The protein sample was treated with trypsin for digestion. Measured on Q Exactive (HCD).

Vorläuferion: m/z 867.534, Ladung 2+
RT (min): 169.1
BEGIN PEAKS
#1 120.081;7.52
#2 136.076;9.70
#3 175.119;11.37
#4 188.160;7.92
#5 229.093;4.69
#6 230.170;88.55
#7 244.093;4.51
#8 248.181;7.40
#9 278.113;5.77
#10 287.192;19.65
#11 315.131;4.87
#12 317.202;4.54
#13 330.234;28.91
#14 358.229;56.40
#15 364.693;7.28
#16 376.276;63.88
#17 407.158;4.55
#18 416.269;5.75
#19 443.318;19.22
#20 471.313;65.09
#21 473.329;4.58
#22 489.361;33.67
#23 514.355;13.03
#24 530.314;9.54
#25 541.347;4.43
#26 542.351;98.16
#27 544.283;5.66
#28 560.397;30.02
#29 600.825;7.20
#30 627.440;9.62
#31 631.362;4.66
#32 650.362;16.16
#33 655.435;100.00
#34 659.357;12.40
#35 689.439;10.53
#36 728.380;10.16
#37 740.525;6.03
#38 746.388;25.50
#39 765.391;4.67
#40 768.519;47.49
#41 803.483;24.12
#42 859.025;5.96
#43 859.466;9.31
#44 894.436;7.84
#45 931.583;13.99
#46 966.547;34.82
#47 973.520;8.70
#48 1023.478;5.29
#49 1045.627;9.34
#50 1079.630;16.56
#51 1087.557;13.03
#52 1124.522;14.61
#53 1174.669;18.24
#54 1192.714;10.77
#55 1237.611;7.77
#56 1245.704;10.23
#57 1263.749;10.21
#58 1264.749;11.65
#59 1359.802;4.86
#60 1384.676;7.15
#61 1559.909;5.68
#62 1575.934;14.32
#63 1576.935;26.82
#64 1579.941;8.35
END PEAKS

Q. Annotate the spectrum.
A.
m/z 376.28: y1
m/z 489.36: y2
m/z 560.40: y3
m/z 689.44: y4
m/z 803.48: y5
m/z 966.55: y6
m/z 1079.63: y7
m/z 1192.71: y8
m/z 1263.75: y9
m/z 287.19: b1
m/z 358.23: b2
m/z 471.31: b3
m/z 542.35: b4
m/z 655.44: b5
m/z 768.52: b6
m/z 931.58: b7
m/z 1045.63: b8
m/z 1174.67: b9
m/z 1245.70: b10
m/z 1359.80: y10-NH3
m/z 330.23: a2
m/z 443.32: a3
m/z 514.36: a4
m/z 627.44: a5
m/z 740.53: a6
m/z 859.03: precursor-NH3++
m/z 244.09: NE internal
m/z 278.11: YN internal
m/z 315.13: NEA internal
m/z 407.16: YNE internal
m/z 136.08: imm. Y
m/z 230.17: tag ion
m/z 1264.75: y9 M+1

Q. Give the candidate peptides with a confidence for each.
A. [TMT6plex]-GALALIYNEALK[TMT6plex]
Est. probability: 99%

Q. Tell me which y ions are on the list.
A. y1, y2, y3, y4, y5, y6, y7, y8 and y9.

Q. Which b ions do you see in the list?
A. b1, b2, b3, b4, b5, b6, b7, b8, b9 and b10.